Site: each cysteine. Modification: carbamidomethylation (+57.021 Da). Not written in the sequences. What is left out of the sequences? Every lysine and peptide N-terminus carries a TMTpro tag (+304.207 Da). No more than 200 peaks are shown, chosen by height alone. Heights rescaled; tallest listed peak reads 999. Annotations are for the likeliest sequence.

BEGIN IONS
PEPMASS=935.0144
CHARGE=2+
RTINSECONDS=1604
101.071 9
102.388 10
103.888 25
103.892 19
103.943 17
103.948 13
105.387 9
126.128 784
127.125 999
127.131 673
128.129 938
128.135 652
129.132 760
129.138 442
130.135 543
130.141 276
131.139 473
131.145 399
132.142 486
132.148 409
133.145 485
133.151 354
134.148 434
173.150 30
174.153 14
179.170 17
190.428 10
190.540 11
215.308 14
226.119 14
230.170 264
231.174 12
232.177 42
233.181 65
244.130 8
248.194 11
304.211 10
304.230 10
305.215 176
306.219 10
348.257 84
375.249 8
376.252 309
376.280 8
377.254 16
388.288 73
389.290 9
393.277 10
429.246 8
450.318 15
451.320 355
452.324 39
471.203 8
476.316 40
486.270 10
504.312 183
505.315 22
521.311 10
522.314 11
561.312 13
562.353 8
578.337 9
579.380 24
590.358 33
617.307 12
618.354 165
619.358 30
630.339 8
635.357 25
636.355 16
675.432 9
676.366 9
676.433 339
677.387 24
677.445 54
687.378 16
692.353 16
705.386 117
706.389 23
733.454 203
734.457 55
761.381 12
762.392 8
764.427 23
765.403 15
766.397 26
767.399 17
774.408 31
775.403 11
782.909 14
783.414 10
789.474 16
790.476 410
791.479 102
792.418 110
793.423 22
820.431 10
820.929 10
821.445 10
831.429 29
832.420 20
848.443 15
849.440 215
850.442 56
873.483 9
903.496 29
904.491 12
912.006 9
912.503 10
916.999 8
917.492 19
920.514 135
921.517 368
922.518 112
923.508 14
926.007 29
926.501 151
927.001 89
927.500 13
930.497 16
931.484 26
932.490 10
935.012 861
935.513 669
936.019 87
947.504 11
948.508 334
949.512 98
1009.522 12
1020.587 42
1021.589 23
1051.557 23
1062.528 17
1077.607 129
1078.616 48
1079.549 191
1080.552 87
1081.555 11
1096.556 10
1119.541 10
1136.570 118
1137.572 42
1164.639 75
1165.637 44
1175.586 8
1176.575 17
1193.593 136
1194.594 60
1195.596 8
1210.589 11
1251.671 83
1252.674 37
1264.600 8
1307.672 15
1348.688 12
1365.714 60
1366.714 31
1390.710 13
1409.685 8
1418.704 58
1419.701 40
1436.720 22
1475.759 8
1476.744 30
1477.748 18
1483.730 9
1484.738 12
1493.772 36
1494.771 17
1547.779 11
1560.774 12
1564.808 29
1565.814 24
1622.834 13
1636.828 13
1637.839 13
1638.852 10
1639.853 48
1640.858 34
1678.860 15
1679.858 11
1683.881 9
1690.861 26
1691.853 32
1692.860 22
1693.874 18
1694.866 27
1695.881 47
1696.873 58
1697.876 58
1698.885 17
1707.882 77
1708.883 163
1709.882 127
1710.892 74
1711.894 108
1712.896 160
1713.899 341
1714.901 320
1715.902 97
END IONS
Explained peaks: 451.320: y1 | 579.380: y2 | 676.433: y3 | 733.454: y4 | 790.476: y5 | 921.517: y6 | 1020.587: y7 | 1077.607: y8 | 1164.639: y9 | 1251.671: y10 | 1365.714: y11 | 1493.772: y12 | 376.252: b1 | 504.312: b2 | 618.354: b3 | 705.386: b4 | 792.418: b5 | 849.440: b6 | 948.508: b7 | 1079.549: b8 | 1136.570: b9 | 1193.593: b10 | 1418.704: b12 | 562.353: y2-NH3 | 1348.688: y11-NH3 | 1475.759: y12-H2O | 1476.744: y12-NH3 | 687.378: b4-H2O | 774.408: b5-H2O | 831.429: b6-H2O | 832.420: b6-NH3 | 930.497: b7-H2O | 931.484: b7-NH3 | 1062.528: b8-NH3 | 1119.541: b9-NH3 | 1175.586: b10-H2O | 1176.575: b10-NH3 | 348.257: a1 | 476.316: a2 | 590.358: a3 | 677.387: a4 | 764.427: a5 | 821.445: a6 | 920.514: a7 | 1051.557: a8 | 1390.710: a12 | 926.007: precursor-H2O++ | 926.501: precursor-NH3++ | 935.012: precursor++ | 226.119: PQ internal | 244.130: SGV internal | 101.071: Q immonium | 305.215: whole tag | 126.128: reporter ion | 127.125: reporter ion | 127.131: reporter ion | 128.129: reporter ion | 128.135: reporter ion | 129.132: reporter ion | 129.138: reporter ion | 130.135: reporter ion | 130.141: reporter ion | 131.139: reporter ion | 131.145: reporter ion | 132.142: reporter ion | 132.148: reporter ion | 133.145: reporter ion | 133.151: reporter ion | 134.148: reporter ion | 306.219: whole tag isotope | 377.254: b1 isotope | 452.324: y1 isotope | 505.315: b2 isotope | 619.358: b3 isotope | 706.389: b4 isotope | 734.457: y4 isotope | 791.479: y5 isotope | 793.423: b5 isotope | 850.442: b6 isotope | 922.518: y6 isotope | 927.001: precursor-NH3++ isotope | 927.500: precursor-NH3++ 2nd isotope | 932.490: b7-NH3 isotope | 935.513: precursor++ isotope | 936.019: precursor++ 2nd isotope | 949.512: b7 isotope | 1021.589: y7 isotope | 1078.616: y8 isotope | 1080.552: b8 isotope | 1081.555: b8 2nd isotope | 1137.572: b9 isotope | 1165.637: y9 isotope | 1194.594: b10 isotope | 1195.596: b10 2nd isotope | 1252.674: y10 isotope | 1366.714: y11 isotope | 1419.701: b12 isotope | 1477.748: y12-NH3 isotope | 1494.771: y12 isotope
Candidate sequences: {"AQNSSGVMGGPQK": 0.99}
Mods: only the fixed ones; Monoisotopic mass: 1868.0071 Da; Precursor error: +3.8 ppm; Matched intensity: 84%; Bonds covered: 12 of 12; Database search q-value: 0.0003; From protein: B-cell CLL/lymphoma 9-like protein (BCL9L, Q86UU0); Protein positions: 822-834

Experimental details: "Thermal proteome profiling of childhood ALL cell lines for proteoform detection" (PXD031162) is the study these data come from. Origin (species): Homo sapiens. Cleaved with trypsin. Spectra were acquired by HCD fragmentation; the instrument was Q Exactive HF.